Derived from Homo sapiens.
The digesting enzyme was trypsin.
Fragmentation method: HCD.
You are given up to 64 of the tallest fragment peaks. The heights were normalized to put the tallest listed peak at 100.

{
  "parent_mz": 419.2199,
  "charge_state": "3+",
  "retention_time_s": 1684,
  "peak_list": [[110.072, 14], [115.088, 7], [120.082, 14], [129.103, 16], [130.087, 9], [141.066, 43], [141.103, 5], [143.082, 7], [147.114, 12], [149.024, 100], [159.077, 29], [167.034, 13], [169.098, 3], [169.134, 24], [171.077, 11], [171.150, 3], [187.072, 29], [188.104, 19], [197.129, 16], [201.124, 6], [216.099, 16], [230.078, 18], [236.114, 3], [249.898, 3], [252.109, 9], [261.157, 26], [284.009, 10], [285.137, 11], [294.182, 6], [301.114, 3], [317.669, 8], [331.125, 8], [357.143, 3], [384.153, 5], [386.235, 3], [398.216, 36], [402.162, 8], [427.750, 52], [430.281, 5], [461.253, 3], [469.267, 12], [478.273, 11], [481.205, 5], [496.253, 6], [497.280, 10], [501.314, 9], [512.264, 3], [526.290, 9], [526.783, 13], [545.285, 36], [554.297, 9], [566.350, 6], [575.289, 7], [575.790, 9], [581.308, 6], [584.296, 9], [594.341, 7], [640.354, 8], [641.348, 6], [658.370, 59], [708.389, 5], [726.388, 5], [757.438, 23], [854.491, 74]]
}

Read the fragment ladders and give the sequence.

With a charge of 3+, the precursor at m/z 419.2199 amounts to 1254.638 Da as a neutral molecule.

Take water plus a proton (19.018) as the start and read the y series from the C-terminus:
y1 147.114: +128.096 = K
y2 261.157: +114.043 = N
y3 398.216: +137.059 = H
y4 545.285: +147.069 = F
y5 658.370: +113.085 = L/I
y6 757.438: +99.068 = V
y7 854.491: +97.053 = P
Subtracting the last y ion from MH+: 401.15 = a gap, left open

b ladder, starting at 1.007 for a proton, read from the N-terminus:
b? 187.072: +186.065 = a gap that fits W, or A + D, or E + G (order open)
b? 301.114: +114.042 = N
b? 402.162: +101.048 = T

Combined: (186.065 Da)NTPVLFHNK. These steps give only the mass of each gap. Read L as L or I.

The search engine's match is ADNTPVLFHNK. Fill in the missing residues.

AD weighs 186.064, for the gap of 186.065.
The peptide's calculated mass is 1254.636 Da.

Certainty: secure
Interpreted peaks: 147.114 is y1, 261.157 is y2, 398.216 is y3, 545.285 is y4, 658.370 is y5, 757.438 is y6, 854.491 is y7, 427.750 is y7++, 478.273 is y8++, 187.072 is b2, 301.114 is b3, 402.162 is b4, 129.103 is y1-H2O, 130.087 is y1-NH3, 641.348 is y5-NH3, 469.267 is y8-H2O++, 526.290 is y9-H2O++, 526.783 is y9-NH3++, 584.296 is y10-NH3++, 384.153 is b4-H2O, 481.205 is b5-H2O, 159.077 is a2, 169.134 is internal PV-CO, 188.104 is internal NT-CO, 197.129 is internal PV, 216.099 is internal NT, 230.078 is internal DN, 252.109 is internal HN, 285.137 is internal FH, 331.125 is internal DNT, 512.264 is internal LFHN, 594.341 is internal PVLFH, 708.389 is internal PVLFHN, 110.072 is imm. H, 120.082 is imm. F